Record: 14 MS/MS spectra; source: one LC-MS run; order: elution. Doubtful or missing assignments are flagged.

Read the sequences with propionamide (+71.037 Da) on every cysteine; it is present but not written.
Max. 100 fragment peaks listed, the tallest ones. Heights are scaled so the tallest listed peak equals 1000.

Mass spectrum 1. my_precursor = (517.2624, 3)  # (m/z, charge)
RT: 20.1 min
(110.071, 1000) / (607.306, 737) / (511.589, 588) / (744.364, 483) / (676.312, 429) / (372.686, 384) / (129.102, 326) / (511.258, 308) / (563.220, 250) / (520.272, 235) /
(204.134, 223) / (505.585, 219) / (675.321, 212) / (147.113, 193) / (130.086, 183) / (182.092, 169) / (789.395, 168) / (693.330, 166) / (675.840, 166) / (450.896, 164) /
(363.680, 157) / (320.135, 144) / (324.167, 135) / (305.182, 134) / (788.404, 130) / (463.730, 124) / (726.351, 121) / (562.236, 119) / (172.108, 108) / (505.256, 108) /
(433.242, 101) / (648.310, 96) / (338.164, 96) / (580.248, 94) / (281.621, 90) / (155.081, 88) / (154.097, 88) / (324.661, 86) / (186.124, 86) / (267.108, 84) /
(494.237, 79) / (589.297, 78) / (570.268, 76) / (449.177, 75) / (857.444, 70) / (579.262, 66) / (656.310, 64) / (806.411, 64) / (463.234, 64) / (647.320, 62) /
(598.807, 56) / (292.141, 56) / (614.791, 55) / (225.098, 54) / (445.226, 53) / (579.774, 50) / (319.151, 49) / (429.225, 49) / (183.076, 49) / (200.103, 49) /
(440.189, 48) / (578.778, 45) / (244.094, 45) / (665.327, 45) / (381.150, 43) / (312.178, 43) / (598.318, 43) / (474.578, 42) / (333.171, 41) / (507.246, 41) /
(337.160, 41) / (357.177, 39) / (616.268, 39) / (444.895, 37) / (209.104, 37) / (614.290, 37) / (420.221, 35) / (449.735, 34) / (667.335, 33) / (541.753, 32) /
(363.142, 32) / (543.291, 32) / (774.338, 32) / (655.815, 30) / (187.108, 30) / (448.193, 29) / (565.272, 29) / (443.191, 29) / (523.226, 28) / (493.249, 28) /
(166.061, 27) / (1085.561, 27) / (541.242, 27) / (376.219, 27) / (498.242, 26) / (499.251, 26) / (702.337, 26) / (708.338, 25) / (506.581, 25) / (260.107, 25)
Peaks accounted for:
immonium H: 110.07
y7: 607.31
precursor-NH3 3+: 511.59
y8: 744.36
b6-NH3: 676.31
y8 2+: 372.69
y1-H2O: 129.10
precursor-H2O 3+: 511.26
b5-NH3: 563.22
y6: 520.27
y2: 204.13
b6-H2O: 675.32
y1: 147.11
y1-NH3: 130.09
b2-H2O: 182.09
b7-NH3: 789.40
b6: 693.33
y13 2+: 675.84
y13 3+: 450.90
y8-H2O 2+: 363.68
b3-NH3: 320.14
y3: 305.18
b7-H2O: 788.40
b8-NH3 2+: 463.73
y8-H2O: 726.35
b5-H2O: 562.24
a2: 172.11
y5: 433.24
b6-H2O 2+: 338.16
b5: 580.25
b5-H2O 2+: 281.62
y2-H2O: 186.12
internal-HE: 267.11
internal-HENI: 494.24
y7-H2O: 589.30
b4-NH3: 449.18
y9: 857.44
b7: 806.41
b8-H2O 2+: 463.23
b12-NH3 2+: 614.79
internal-HS: 225.10
b3-H2O: 319.15
y9 2+: 429.23
b2-NH3: 183.08
b2: 200.10
b11-H2O 2+: 578.78
internal-EN: 244.09
internal-HEN: 381.15
y14 3+: 474.58
b9-NH3 2+: 507.25
b3: 337.16
internal-ENI: 357.18
internal-AH: 209.10
b12-H2O 2+: 614.29
y9-H2O 2+: 420.22
y13-NH3 2+: 667.34
internal-HEN-H2O: 363.14
y2-NH3: 187.11
b4-H2O: 448.19
y4: 376.22
b14 2+: 702.34
Rank 1: QAHENIIHSSGATGK, 99%
Formula: C64H104N22O23
Calculated mass: 1548.7645 Da
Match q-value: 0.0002
Species: Bos taurus
Measured neutral mass: 1548.765 Da

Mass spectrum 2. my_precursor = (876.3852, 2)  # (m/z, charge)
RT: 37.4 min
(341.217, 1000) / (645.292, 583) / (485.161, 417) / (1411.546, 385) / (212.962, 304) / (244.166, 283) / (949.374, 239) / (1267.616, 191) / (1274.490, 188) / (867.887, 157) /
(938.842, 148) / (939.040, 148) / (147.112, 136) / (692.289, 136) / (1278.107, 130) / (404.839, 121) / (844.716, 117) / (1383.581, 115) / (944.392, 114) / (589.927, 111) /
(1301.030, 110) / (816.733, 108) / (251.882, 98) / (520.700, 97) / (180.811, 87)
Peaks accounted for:
y3: 341.22
b4: 485.16
b12: 1411.55
y2: 244.17
y11: 1267.62
b11: 1274.49
y1: 147.11
Rank 1: AEFDPGQDTYQHPPK + a sodium ion in place of a proton (+21.982 Da) (site open), 40%
Measured neutral mass: 1750.756 Da

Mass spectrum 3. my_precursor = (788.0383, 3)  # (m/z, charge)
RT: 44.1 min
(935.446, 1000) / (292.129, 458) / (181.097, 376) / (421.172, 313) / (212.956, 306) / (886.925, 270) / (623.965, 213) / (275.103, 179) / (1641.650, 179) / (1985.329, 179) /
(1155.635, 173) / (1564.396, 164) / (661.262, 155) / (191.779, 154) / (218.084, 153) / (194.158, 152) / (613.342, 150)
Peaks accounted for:
y19 2+: 935.45
b2: 292.13
b3: 421.17
y18 2+: 886.93
b2-NH3: 275.10
Rank 1: YQEAPPSVANSTGPHAASCFGAK with an M+1 precursor, 60%
Measured neutral mass: 2361.093 Da (M+1 peak)

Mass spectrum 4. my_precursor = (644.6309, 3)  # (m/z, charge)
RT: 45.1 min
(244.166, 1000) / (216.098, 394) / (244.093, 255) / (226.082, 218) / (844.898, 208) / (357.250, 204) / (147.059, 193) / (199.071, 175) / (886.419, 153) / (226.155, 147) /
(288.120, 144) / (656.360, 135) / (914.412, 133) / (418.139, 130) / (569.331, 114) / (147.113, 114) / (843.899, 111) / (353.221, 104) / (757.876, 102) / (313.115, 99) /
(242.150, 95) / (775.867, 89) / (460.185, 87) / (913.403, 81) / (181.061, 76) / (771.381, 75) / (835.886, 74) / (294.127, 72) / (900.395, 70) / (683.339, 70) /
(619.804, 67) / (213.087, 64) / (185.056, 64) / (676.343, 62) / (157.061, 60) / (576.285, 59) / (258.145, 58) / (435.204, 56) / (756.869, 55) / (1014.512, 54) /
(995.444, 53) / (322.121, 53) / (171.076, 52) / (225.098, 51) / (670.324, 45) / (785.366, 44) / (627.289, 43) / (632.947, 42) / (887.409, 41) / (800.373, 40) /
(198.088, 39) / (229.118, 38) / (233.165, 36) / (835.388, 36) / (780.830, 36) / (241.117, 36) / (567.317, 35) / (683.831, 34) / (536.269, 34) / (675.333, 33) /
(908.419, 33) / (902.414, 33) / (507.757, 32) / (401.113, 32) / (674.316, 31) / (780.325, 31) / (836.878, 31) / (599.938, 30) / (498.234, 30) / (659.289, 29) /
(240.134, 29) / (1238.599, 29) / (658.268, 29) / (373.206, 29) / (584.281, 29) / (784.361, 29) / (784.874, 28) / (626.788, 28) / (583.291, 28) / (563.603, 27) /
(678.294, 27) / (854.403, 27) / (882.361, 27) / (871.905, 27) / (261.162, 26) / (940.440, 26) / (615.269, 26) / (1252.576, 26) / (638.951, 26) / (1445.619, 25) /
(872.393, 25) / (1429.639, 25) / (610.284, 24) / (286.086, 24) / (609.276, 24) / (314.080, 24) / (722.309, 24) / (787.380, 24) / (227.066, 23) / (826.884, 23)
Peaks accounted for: -
Rank 1: unassigned
Measured neutral mass: 1930.871 Da

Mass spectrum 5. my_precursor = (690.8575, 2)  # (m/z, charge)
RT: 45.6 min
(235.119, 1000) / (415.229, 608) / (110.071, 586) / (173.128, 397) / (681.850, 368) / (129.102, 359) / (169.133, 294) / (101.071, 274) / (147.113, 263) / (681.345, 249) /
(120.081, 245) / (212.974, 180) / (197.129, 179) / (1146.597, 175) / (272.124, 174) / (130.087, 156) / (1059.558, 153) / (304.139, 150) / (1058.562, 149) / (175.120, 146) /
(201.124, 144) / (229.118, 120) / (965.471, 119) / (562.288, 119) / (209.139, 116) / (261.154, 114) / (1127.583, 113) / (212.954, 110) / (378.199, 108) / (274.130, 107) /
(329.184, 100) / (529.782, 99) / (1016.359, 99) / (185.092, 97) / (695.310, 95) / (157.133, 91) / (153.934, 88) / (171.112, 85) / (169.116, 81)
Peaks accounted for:
b2: 235.12
y4: 415.23
immonium H: 110.07
precursor-NH3 2+: 681.85
y1-H2O: 129.10
y1: 147.11
precursor-H2O 2+: 681.35
immonium F: 120.08
y1-NH3: 130.09
y10 13C: 1059.56
b3-H2O: 304.14
y10: 1058.56
b9: 965.47
y5: 562.29
y2: 261.15
y11-H2O: 1127.58
y10 2+: 529.78
internal-PS: 185.09
Rank 1: HPSPANTLFPGNK with an M+1 precursor, 99%
Formula: C62H94N18O18
Calculated mass: 1378.6993 Da
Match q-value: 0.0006
Species: Bos taurus
Measured neutral mass: 1379.700 Da (M+1 peak)

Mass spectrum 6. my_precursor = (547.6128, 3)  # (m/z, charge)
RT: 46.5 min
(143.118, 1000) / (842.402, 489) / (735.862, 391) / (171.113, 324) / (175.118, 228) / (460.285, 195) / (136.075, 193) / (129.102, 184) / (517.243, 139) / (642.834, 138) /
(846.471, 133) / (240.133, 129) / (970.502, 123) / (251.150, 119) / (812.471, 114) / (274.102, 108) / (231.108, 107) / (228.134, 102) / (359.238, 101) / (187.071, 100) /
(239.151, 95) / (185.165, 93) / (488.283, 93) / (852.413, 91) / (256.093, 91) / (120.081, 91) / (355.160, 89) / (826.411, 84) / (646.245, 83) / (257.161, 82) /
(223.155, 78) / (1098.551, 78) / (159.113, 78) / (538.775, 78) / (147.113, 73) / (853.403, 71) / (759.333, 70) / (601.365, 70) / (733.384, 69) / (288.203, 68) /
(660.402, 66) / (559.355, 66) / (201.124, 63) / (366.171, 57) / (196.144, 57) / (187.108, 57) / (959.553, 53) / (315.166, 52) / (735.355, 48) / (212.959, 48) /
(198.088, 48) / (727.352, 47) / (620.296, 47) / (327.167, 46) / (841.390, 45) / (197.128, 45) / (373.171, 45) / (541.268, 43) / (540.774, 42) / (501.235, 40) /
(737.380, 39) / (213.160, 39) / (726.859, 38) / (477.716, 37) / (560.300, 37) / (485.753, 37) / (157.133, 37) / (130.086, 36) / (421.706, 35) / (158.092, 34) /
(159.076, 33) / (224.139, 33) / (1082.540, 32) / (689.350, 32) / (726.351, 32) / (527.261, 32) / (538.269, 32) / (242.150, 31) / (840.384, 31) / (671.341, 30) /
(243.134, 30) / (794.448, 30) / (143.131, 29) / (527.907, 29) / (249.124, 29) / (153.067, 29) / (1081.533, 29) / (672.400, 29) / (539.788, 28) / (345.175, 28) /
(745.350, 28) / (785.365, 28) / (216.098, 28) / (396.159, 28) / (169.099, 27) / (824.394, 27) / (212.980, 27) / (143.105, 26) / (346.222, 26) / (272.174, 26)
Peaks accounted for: -
Rank 1: no peptide assigned
Measured neutral mass: 1639.817 Da

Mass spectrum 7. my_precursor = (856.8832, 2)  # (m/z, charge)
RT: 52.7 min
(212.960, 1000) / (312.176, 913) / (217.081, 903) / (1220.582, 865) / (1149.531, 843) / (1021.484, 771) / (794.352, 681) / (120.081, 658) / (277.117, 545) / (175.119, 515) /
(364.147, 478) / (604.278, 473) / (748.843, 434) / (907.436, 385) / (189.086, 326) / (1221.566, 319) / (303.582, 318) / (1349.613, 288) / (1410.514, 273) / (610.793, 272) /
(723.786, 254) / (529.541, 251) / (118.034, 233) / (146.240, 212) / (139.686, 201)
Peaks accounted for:
y2: 312.18
b2: 217.08
y9: 1220.58
y8: 1149.53
y7: 1021.48
y5: 794.35
immonium F: 120.08
internal-EF: 277.12
y1: 175.12
b3: 364.15
y4: 604.28
y11 2+: 748.84
y6: 907.44
a2: 189.09
y10: 1349.61
y9 2+: 610.79
Rank 1: SEFEAQNIW(kyn)YEHR, 90%
Formula: C76H105N21O25
Calculated mass: 1711.7590 Da
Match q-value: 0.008
Species: Bos taurus
Measured neutral mass: 1711.752 Da

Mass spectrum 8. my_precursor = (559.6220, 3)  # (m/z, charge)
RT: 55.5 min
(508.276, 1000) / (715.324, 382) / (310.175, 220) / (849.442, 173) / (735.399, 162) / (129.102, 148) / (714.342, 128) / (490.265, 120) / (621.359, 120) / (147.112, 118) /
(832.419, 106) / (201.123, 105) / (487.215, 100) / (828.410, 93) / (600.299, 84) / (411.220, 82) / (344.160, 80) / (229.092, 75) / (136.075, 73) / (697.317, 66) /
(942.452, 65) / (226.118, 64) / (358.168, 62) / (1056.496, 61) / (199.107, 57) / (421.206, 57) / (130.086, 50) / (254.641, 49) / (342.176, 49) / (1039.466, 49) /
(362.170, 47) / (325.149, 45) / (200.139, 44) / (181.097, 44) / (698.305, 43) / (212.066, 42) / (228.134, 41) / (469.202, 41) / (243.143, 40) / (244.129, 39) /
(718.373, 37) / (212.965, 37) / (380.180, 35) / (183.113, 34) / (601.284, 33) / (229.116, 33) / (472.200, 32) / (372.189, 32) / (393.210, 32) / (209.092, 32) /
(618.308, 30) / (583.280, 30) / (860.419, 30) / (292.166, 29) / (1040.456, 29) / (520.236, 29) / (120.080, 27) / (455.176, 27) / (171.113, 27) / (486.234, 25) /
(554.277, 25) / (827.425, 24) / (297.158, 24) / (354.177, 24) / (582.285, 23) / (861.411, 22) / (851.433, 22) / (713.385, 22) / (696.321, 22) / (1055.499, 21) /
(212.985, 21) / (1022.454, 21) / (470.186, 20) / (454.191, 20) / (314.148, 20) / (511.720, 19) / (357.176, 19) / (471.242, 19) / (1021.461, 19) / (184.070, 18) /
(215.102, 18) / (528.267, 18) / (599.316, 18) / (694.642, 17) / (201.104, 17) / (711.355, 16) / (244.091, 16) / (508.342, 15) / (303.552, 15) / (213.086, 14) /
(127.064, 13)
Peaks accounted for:
y4: 508.28
b6: 715.32
y2: 310.18
y7: 849.44
y6: 735.40
y1-H2O: 129.10
y4-H2O: 490.27
y5: 621.36
y1: 147.11
y7-NH3: 832.42
internal-DL-CO: 201.12
b4: 487.22
b7: 828.41
b5: 600.30
y3: 411.22
internal-PTY-H2O: 344.16
internal-NN: 229.09
immonium Y: 136.08
b6-H2O: 697.32
b8: 942.45
b2-NH3: 226.12
b6 2+: 358.17
b9: 1056.50
internal-PT: 199.11
y1-NH3: 130.09
y4 2+: 254.64
internal-INN: 342.18
b9-NH3: 1039.47
internal-PTY: 362.17
internal-IN-CO: 200.14
internal-PT-H2O: 181.10
b6-NH3: 698.31
internal-IN: 228.13
b4-H2O: 469.20
b2: 243.14
y6-NH3: 718.37
internal-DL: 229.12
b3: 372.19
y3-H2O: 393.21
b5-NH3: 583.28
y2-H2O: 292.17
b9-NH3 2+: 520.24
internal-PT-CO: 171.11
b3-H2O: 354.18
b5-H2O: 582.29
b4-NH3: 470.19
Rank 1: NKQ(deam)DLDINNIPTYK, 60%; or N(deam)KQDLDINNIPTYK, 35%
Positional isomers that this scan does not fully resolve.
Species: Bos taurus
Measured neutral mass: 1675.844 Da

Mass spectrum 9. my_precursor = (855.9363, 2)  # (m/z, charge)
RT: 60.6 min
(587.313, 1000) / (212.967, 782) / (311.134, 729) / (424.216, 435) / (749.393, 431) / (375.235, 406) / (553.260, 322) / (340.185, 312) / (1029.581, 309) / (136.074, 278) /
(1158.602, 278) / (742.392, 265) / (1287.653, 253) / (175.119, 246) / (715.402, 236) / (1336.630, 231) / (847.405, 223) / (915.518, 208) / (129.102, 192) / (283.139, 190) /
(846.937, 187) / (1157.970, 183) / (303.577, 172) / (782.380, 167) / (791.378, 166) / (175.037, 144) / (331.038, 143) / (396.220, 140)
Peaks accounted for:
y5: 587.31
b3: 311.13
b4: 424.22
y13 2+: 749.39
y3: 375.24
b5: 553.26
internal-PLE: 340.19
y9: 1029.58
y10: 1158.60
y11: 1287.65
y1: 175.12
y6: 715.40
b12: 1336.63
y8: 915.52
a3: 283.14
precursor-H2O 2+: 846.94
a4: 396.22
Rank 1: (fo)-ANPLEENSLKPDSLR, 90%
Formula: C72H119N21O27
Calculated mass: 1709.8584 Da
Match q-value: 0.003
Measured neutral mass: 1709.858 Da

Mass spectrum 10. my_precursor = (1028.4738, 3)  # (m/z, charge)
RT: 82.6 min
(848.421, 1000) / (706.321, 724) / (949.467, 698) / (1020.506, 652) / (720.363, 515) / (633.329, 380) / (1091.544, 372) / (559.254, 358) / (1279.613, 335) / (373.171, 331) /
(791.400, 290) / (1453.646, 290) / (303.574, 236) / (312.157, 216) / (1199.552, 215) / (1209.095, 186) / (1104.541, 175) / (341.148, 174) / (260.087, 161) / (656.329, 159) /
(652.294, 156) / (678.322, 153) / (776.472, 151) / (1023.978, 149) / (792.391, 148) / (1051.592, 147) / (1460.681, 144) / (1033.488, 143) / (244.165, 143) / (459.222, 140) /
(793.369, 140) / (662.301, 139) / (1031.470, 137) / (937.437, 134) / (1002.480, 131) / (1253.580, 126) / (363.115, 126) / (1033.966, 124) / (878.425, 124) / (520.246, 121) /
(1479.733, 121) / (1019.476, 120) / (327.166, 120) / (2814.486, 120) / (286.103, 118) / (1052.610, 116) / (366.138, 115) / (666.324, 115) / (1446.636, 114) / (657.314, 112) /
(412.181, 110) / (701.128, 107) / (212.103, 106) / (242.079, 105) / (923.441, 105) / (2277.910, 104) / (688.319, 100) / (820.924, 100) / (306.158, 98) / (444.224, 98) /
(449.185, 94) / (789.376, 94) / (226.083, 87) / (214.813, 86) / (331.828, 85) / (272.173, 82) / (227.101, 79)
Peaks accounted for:
y9: 848.42
b6: 706.32
y10: 949.47
y11: 1020.51
y7: 720.36
y6: 633.33
y12: 1091.54
b5: 559.25
y14: 1279.61
b4: 373.17
y8: 791.40
y15: 1453.65
internal-PVD: 312.16
internal-DPGA: 341.15
b3: 260.09
a6: 678.32
y22-H2O 2+: 1023.98
internal-FPVD: 459.22
y26-NH3 2+: 1253.58
internal-CGM: 363.12
internal-PGADA: 412.18
b3-H2O: 242.08
internal-SGLW: 444.22
Rank 1: DSGLWFPVDPGADASLCGMAATGASGTNSVR with an M+2 precursor, 90%
Formula: C130H201N37O46S2
Calculated mass: 3080.3968 Da
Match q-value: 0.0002
Species: Bos taurus
Measured neutral mass: 3082.400 Da (M+2 peak)

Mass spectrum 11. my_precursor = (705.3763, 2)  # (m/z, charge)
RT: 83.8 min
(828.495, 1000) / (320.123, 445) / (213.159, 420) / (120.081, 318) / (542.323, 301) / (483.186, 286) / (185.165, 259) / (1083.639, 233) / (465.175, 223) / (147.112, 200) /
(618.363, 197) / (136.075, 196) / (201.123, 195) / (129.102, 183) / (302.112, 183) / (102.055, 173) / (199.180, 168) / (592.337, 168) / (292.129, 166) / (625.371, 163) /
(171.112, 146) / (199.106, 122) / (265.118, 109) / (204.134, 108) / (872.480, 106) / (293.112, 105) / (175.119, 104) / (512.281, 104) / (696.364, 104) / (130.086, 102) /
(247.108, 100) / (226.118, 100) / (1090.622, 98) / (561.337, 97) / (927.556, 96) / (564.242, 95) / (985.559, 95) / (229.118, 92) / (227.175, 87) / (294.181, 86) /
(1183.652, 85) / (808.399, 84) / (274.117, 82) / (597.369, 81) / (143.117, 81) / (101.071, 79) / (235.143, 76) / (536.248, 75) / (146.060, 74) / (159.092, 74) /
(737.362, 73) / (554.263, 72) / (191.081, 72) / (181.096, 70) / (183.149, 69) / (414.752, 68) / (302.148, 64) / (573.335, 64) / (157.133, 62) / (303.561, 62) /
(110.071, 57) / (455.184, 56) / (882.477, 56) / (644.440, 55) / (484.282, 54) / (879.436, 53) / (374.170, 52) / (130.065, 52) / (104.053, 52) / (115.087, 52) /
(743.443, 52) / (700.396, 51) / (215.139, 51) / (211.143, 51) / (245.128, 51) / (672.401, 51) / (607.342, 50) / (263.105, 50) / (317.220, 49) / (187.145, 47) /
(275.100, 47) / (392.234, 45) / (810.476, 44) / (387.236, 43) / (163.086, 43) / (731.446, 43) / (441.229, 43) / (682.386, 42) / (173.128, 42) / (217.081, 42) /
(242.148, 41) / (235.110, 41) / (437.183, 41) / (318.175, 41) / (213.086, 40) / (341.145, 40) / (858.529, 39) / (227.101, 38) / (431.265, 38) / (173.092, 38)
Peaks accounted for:
y8: 828.50
b2: 320.12
immonium F: 120.08
b3: 483.19
b3-H2O: 465.18
y1: 147.11
y6: 618.36
immonium Y: 136.08
y1-H2O: 129.10
b2-H2O: 302.11
immonium E: 102.06
a2: 292.13
internal-PLGPFL: 625.37
y2: 204.13
precursor-H2O 2+: 696.36
y1-NH3: 130.09
y10: 1090.62
y5: 561.34
y9: 927.56
b4-H2O: 564.24
immonium W: 159.09
y8 2+: 414.75
internal-GPF: 302.15
y3: 317.22
a1: 163.09
y7: 731.45
Rank 1: W(kyn)EYVPLGPFLGK, 85%
Formula: C70H100N14O17
Calculated mass: 1408.7391 Da
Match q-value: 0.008
Measured neutral mass: 1408.738 Da

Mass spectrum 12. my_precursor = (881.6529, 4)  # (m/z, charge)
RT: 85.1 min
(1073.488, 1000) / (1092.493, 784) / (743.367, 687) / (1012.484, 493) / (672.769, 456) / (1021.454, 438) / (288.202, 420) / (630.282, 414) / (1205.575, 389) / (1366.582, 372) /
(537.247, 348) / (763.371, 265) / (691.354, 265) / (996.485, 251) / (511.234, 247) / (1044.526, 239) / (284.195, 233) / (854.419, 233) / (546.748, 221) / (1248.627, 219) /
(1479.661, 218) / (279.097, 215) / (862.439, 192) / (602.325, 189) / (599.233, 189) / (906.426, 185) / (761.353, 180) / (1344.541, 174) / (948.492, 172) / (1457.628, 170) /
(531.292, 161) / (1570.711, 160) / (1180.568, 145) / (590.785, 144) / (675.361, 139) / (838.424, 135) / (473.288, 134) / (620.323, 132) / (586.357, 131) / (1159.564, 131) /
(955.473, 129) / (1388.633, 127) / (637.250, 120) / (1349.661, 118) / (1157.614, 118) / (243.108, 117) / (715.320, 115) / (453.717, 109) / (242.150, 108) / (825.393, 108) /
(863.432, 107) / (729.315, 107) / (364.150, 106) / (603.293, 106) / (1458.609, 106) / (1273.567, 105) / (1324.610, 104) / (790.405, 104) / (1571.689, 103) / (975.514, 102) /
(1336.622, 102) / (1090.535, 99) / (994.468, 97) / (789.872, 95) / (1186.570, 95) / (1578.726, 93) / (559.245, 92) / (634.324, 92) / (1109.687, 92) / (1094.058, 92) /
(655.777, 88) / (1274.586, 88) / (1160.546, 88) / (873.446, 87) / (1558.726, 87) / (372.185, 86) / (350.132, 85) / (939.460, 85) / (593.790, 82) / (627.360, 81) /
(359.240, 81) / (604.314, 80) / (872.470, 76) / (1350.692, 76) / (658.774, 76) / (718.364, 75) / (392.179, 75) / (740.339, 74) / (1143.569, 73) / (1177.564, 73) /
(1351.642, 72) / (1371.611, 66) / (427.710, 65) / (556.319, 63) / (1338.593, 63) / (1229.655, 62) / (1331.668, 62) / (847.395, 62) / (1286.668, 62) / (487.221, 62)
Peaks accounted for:
b10: 1092.49
b7: 743.37
y9: 1012.48
b9: 1021.45
y2: 288.20
b6: 630.28
b11: 1205.58
y6: 691.35
b9 2+: 511.23
y7: 854.42
b10 2+: 546.75
internal-YD: 279.10
b8: 906.43
b14 2+: 761.35
y9-CH4SO: 948.49
y4: 473.29
y5: 620.32
y10: 1159.56
y8: 955.47
y12: 1388.63
internal-NAG: 243.11
b8 2+: 453.72
b11 2+: 603.29
b12: 1336.62
y9-H2O: 994.47
b15 2+: 789.87
b15: 1578.73
b5: 559.25
y14: 1558.73
b7 2+: 372.19
internal-YDA: 350.13
y6-CH4SO: 627.36
y3: 359.24
internal-LYD: 392.18
y12-NH3: 1371.61
y7 2+: 427.71
y5-CH4SO: 556.32
Rank 1: REDSAALYDAIMNAGQEEGIDNFGTYAM(ox)NALR with an M+1 precursor, 95%
Formula: C148H228N42O54S2
Calculated mass: 3521.5827 Da
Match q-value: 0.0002
Species: Bos taurus
Measured neutral mass: 3522.582 Da (M+1 peak)

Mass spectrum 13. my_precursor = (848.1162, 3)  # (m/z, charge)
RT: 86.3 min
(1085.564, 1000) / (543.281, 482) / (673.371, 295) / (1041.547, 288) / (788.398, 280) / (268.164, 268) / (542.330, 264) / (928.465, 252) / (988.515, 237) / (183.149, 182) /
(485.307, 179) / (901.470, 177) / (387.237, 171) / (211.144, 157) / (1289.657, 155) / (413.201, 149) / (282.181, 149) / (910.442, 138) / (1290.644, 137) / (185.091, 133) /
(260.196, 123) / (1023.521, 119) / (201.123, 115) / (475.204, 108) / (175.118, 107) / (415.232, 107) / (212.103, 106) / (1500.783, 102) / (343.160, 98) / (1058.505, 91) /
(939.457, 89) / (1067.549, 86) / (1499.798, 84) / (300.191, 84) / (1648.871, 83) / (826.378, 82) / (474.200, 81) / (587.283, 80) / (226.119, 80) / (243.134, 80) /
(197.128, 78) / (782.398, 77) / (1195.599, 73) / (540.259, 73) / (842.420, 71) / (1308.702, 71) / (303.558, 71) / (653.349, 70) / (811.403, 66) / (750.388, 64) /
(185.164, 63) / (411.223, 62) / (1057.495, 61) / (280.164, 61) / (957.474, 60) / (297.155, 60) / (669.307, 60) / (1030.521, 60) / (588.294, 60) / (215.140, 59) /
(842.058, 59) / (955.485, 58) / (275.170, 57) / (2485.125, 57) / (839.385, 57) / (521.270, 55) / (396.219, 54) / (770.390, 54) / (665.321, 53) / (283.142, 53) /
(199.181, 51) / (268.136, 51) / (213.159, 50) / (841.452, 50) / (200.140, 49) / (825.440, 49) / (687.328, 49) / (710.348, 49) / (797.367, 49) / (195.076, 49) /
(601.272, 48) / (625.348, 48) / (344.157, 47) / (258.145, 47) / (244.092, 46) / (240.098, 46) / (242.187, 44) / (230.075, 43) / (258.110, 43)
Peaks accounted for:
y10: 1085.56
y10 2+: 543.28
y6: 673.37
b9: 1041.55
y7: 788.40
internal-PLG: 268.16
y5: 542.33
b8: 928.47
y9: 988.52
internal-LP-CO: 183.15
y4: 485.31
y8: 901.47
internal-LP: 211.14
y12: 1289.66
internal-PSID: 413.20
b3-H2O: 282.18
b8-H2O: 910.44
internal-PS: 185.09
y2: 260.20
b9-H2O: 1023.52
b2: 201.12
internal-PLGF: 415.23
y10-H2O: 1067.55
y14: 1499.80
b3: 300.19
internal-PQ: 226.12
internal-LE: 243.13
b7-H2O: 782.40
b12: 1308.70
b6-H2O: 653.35
y14 2+: 750.39
internal-VL-CO: 185.16
internal-LE-CO: 215.14
y7-H2O: 770.39
internal-GPQ: 283.14
internal-VL: 213.16
precursor-H2O 3+: 841.45
internal-EQ-H2O: 240.10
y2-H2O: 242.19
internal-EQ: 258.11
Rank 1: LSVLEEEQLPLGFPSIDMGPQLK with an M+2 precursor, 99%
Formula: C115H186N26O36S
Calculated mass: 2539.3244 Da
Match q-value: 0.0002
Species: Bos taurus
Measured neutral mass: 2541.327 Da (M+2 peak)

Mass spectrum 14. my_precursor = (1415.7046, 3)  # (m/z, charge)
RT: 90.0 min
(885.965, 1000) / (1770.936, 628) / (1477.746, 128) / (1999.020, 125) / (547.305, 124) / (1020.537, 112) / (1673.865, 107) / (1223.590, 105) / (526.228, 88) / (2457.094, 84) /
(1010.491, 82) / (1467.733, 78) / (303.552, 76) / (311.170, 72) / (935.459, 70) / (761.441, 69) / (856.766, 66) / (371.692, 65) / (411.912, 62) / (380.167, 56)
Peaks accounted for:
y16 2+: 885.97
y16: 1770.94
y13: 1477.75
y18: 1999.02
y5: 547.31
y9: 1020.54
y15: 1673.87
b12: 1223.59
b24-NH3: 2457.09
y27 2+: 1467.73
internal-PVN: 311.17
y7: 761.44
Rank 1: SAFSSLSTSQNLSPAQDN(deam)PVNVDLPPVSEQIMQTLSELAK with an M+1 precursor, 25%; or SAFSSLSTSQNLSPAQDNPVN(deam)VDLPPVSEQIMQTLSELAK with an M+1 precursor, 15%; or SAFSSLSTSQNLSPAQDNPVNVDLPPVSEQIMQTLSELAK with an M+2 precursor, 10%; or SAFSSLSTSQNLSPAQ(deam)DNPVNVDLPPVSEQIMQTLSELAK with an M+1 precursor, 5%
A deamidated peptide is hard to tell from a heavier isotope of the unmodified one.
Measured neutral mass: 4244.092 Da (M+1 peak)

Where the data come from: Taxon: Bos taurus. Sample details: strain: German Holstein; material: kidney cortex and medulla; medium: total mixed ration, 15% crude protein. Digestion: trypsin. Spectra were acquired on Q Exactive HF.